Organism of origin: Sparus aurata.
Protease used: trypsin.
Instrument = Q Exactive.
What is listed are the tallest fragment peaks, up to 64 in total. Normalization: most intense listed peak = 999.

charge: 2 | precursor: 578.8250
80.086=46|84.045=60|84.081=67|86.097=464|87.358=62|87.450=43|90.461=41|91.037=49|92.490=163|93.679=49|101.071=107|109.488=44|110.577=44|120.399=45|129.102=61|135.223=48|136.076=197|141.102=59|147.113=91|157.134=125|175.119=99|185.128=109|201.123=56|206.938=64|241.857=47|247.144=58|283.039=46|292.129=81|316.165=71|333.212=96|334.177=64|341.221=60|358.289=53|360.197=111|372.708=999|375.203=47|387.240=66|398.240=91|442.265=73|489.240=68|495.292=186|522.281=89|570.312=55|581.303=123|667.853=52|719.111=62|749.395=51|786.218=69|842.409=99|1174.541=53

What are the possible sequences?
IALDVREQGR
Estimated probability: 98%

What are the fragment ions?
175.119: y1, 360.197: y3, 489.240: y4, 372.708: y6++, 522.281: y9++, 185.128: b2, 842.409: y7-NH3, 157.134: a2, 570.312: p-NH3++, 84.045: imm(E-H2O), 86.097: imm(L/I), 101.071: imm(Q)

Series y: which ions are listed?
y1, y3, y4, y6 and y9.